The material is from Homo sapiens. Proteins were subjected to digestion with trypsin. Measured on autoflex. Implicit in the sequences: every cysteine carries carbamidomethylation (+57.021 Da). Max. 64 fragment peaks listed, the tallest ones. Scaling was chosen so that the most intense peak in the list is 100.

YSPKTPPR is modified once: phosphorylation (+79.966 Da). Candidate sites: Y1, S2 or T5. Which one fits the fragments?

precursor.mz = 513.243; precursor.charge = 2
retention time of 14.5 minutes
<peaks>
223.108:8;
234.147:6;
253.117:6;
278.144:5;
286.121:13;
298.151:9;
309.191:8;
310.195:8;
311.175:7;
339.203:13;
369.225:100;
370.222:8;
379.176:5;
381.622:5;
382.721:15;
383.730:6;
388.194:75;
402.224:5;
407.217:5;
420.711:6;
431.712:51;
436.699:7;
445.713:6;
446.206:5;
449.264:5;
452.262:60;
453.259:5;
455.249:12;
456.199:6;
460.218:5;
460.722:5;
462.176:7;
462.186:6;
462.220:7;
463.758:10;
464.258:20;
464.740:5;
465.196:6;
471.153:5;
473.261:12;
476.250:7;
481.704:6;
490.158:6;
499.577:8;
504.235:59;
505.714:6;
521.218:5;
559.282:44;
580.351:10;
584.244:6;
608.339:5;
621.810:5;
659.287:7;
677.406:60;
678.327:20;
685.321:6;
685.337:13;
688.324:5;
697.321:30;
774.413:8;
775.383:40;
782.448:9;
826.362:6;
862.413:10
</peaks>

Site = T5; peptide = YSPKT(+79.97)PPR. The observation of y6^2+ at 388.194, y5 at 678.327 and y6 at 775.383 is consistent with T5 and inconsistent with S2. y6^2+ at 388.194, y7^2+ at 431.712 and y6 at 775.383 can be matched with the modification on T5, but not with it on Y1.

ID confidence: very high, 99%
Annotated peaks: 223.108: a2, 339.203: y6-H3PO4^2+, 369.225: y3, 382.721: y7-H3PO4^2+, 388.194: y6^2+, 431.712: y7^2+, 452.262: y4-H3PO4, 464.258: precursor-H3PO4^2+, 476.250: b4, 504.235: precursor-H2O^2+, 559.282: b5-H3PO4, 580.351: y5-H3PO4, 677.406: y6-H3PO4, 678.327: y5, 775.383: y6, 862.413: y7